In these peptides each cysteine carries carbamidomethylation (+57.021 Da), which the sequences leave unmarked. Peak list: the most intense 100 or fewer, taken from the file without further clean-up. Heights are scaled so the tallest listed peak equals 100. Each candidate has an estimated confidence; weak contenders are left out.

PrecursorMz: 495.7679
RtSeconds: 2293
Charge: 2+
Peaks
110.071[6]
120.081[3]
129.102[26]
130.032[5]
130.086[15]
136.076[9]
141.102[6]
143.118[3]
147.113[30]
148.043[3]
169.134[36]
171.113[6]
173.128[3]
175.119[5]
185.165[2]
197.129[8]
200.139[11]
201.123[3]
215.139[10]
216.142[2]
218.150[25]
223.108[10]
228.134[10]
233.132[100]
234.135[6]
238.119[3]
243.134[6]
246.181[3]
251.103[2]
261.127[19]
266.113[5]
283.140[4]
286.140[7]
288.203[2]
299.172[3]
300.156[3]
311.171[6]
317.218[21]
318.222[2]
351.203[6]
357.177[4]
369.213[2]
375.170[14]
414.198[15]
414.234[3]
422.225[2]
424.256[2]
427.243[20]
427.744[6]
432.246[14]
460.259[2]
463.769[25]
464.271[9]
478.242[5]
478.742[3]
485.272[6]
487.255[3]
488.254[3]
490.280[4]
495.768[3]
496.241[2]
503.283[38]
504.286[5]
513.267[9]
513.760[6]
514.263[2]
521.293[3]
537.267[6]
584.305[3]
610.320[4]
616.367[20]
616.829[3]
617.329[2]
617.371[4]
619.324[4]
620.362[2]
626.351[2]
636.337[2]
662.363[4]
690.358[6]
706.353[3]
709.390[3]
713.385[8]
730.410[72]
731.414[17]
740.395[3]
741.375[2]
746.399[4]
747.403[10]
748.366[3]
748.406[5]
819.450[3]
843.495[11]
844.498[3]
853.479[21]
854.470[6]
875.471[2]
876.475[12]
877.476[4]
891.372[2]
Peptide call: M(+15.99)INIADVAK
Conf.: confident
Precursor error: -0.3 ppm; Share of listed intensity explained: 65%; Bond coverage: 8 of 8; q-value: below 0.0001; Neutral mass: 989.521 Da; Residues the ladder does not order: none
Fragment ions: a_2 = 233.132 | y_7 = 730.410 | y_5 = 503.283 | y_1 = 147.113 | y_1-H2O = 129.102 | y_2 = 218.150 | prec-CH4SO 2+ = 463.769 | y_3 = 317.218 | y_6 = 616.367 | b_2 = 261.127 | y_7 13C = 731.414 | y_1-NH3 = 130.086 | internal-NIAD = 414.198 | b_3 = 375.170 | y_4 = 432.246 | y_2-H2O = 200.139 | y_8 = 843.495 | internal-IN = 228.134 | prec-CH4SO 2+ 13C = 464.271 | y_7-NH3 = 713.385 | b_2-CH4SO = 197.129 | internal-ADV = 286.140 | internal-VA = 171.113 | y_5-H2O = 485.272 | b_3-CH4SO = 311.171 | a_2 13C = 234.135 | y_5 13C = 504.286 | b_6-CH4SO = 610.320 | y_6 13C = 617.371 | internal-ADVA = 357.177 | prec-NH3 2+ = 487.255 | internal-NIA = 299.172 | prec 2+ = 495.768 | y_2-NH3 = 201.123 | y_8 13C = 844.498 | b_7-CH4SO = 709.390 | internal-IAD = 300.156 | internal-VA-CO = 143.118 | y_4-H2O = 414.234 | y_3 13C = 318.222 | b_4-CH4SO = 424.256

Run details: Species in the dataset: Sulfurospirillum multivorans and Sulfurospirillum cavolei NBRC 109482. Conditions of this sample: material: cells; extract: crude extract, short SDS gel cleanup. Cleaved with trypsin. These are HCD spectra acquired on Orbitrap Fusion.